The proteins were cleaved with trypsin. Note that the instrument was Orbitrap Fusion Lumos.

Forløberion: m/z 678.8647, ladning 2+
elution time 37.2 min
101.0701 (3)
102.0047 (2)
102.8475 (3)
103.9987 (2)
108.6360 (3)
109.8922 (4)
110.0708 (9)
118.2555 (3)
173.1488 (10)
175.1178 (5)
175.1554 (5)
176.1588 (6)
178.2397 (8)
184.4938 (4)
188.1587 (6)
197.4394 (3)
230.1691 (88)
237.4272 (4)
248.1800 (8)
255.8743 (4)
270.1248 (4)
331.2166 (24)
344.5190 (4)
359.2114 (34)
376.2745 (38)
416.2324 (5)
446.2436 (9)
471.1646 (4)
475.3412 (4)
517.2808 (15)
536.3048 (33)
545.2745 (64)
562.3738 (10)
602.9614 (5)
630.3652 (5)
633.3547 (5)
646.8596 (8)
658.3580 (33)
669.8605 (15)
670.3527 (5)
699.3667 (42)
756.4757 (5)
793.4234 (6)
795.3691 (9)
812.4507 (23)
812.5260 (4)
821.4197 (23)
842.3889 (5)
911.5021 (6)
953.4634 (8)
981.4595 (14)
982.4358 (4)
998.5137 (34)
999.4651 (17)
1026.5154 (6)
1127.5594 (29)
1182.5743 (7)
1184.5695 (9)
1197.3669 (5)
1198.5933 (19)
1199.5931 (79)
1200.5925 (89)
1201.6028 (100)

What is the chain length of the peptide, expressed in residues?
Residues: 7.

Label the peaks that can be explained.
[(376.2745, "y1+ +K(tmt)"), (536.3048, "y2+ +C(cam)"), (699.3667, "y3+ +Y"), (812.4507, "y4+ +I"), (998.5137, "y6+ +GE"), (359.2114, "b1+ +(tmt)-E"), (416.2324, "b2+ +G"), (545.2745, "b3+ +E"), (658.3580, "b4+ +I"), (821.4197, "b5+ +Y"), (981.4595, "b6+ +C(cam)"), (331.2166, "a1+"), (517.2808, "a3+"), (630.3652, "a4+"), (793.4234, "a5+"), (669.8605, "precursor-H2O++"), (670.3527, "precursor-NH3++"), (230.1691, "intact tag")]

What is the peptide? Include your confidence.
(tmt)-EGEIYC(cam)K(tmt)
Reliability: 99%
Lower-ranked matches: n/a